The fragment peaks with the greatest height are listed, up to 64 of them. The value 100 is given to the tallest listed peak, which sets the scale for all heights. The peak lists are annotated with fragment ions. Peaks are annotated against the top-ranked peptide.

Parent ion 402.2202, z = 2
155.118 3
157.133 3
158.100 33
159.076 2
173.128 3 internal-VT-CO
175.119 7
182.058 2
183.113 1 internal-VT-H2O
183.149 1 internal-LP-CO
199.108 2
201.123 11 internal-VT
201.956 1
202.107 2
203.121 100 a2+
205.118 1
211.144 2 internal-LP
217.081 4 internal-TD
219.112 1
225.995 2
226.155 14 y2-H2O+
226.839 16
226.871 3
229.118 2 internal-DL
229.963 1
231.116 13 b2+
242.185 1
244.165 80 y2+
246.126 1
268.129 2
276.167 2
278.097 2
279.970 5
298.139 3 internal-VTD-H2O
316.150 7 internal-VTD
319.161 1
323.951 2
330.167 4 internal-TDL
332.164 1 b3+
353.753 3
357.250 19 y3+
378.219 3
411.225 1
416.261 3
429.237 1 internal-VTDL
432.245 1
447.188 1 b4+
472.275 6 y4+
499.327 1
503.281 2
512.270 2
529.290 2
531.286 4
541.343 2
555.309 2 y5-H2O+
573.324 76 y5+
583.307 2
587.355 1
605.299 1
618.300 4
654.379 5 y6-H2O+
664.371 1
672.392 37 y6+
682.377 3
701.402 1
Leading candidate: MVTDLPK
Certainty: very high, 98%
Modified residues: none | Monoisotopic mass: 802.4259 Da | Precursor error: -0.0 ppm | Intensity explained: 75% | Backbone bonds with an ion: 5 of 6

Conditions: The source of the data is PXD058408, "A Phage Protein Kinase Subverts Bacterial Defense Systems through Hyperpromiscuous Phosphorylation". This one is from Escherichia coli. Cells were lysed in guanidinium buffer, proteins precipitated on filter plates and digested with trypsin, and phosphopeptides enriched with Fe-NTA beads. Proteins were digested with trypsin. Fragmentation | HCD.